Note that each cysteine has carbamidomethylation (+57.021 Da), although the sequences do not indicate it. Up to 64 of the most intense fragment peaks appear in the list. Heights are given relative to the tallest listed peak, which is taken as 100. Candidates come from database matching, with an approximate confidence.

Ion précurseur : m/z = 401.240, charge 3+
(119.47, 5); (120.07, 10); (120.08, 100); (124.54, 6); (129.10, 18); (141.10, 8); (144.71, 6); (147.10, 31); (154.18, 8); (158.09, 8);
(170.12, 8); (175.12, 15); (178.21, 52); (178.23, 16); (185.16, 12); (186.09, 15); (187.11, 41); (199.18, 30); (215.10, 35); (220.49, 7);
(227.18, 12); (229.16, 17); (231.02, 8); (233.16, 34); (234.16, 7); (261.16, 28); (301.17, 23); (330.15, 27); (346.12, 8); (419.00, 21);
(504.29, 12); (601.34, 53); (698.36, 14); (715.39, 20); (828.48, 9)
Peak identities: 175.12 is y(1), 504.29 is y(3), 601.34 is y(4), 301.17 is y(4)^2+, 715.39 is y(5), 828.48 is y(6), 261.16 is b(2), 158.09 is y(1)-NH3, 698.36 is y(5)-NH3, 233.16 is a(2), 199.18 is internal-LI-CO, 227.18 is internal-LI, 120.08 is Imm-F
Ranking: {"FLILNPSK(gg)R": 0.99}
Formula: C55H92N16O14; Calculated mass: 1200.6979 Da; Matched intensity: 49%; Cleavages seen: 6 of 8; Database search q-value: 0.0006; Source protein: Serine/threonine-protein kinase MARK2 (MARK2, Q7KZI7); Protein's organism: Homo sapiens; Neutral mass: 1200.698 Da; Residues whose order the peaks leave open: F1-L2, S7-K8

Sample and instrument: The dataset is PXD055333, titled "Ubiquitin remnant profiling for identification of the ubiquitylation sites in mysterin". Sample from Homo sapiens. Sample conditions: strain: HEK293T; material: cells; genotype: mysterin RING finger mutant (H4014N) overexpression; extract: K-ε-GG ubiquitin remnant peptide enrichment. The proteins had been digested by trypsin. Fragmentation by HCD; spectra measured on Orbitrap Fusion Lumos.